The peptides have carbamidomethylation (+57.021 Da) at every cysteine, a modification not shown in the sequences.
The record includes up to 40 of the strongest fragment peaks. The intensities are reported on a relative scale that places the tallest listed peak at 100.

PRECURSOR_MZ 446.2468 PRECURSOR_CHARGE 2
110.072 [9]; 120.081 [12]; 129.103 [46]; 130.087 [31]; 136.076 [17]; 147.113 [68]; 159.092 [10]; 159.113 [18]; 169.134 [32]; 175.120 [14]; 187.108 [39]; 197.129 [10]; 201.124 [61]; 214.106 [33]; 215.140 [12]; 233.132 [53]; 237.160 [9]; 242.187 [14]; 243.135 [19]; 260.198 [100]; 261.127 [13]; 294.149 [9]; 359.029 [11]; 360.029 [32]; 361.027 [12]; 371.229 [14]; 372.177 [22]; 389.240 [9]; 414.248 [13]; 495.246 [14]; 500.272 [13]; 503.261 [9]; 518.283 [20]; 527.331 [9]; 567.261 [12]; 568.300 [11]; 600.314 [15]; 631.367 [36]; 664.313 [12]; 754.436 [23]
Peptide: M[+15.9949]LLEEIK - 0.99
Calculated monoisotopic mass: 890.4783 Da
Intensity explained: 52%
Stretches of unproven order: M1-L2
Peak identities:
110.072 [9] unassigned; 120.081 [12] unassigned; 129.103 [46] y1-H2O; 130.087 [31] y1-NH3; 136.076 [17] unassigned; 147.113 [68] y1; 159.092 [10] unassigned; 159.113 [18] unassigned; 169.134 [32] unassigned; 175.120 [14] unassigned; 187.108 [39] unassigned; 197.129 [10] b2-CH4SO; 201.124 [61] unassigned; 214.106 [33] unassigned; 215.140 [12] unassigned; 233.132 [53] a2; 237.160 [9] unassigned; 242.187 [14] y2-H2O; 243.135 [19] unassigned; 260.198 [100] y2; 261.127 [13] b2; 294.149 [9] unassigned; 359.029 [11] unassigned; 360.029 [32] unassigned; 361.027 [12] unassigned; 371.229 [14] y3-H2O; 372.177 [22] internal LEE; 389.240 [9] y3; 414.248 [13] prec-CH4SO 2+; 495.246 [14] unassigned; 500.272 [13] y4-H2O; 503.261 [9] unassigned; 518.283 [20] y4; 527.331 [9] unassigned; 567.261 [12] unassigned; 568.300 [11] b5-CH4SO; 600.314 [15] unassigned; 631.367 [36] y5; 664.313 [12] unassigned; 754.436 [23] unassigned

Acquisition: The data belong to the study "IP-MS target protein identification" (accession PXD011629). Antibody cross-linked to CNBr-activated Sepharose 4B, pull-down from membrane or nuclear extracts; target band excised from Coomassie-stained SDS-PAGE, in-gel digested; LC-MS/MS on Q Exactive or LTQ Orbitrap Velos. Conditions of this sample: material: SDS-PAGE gel band of immunoprecipitate; treatment: immunoprecipitation with monoclonal antibody; extract: antibody pull-down, in-gel digest. The sample was digested using trypsin. The data were collected using HCD fragmentation.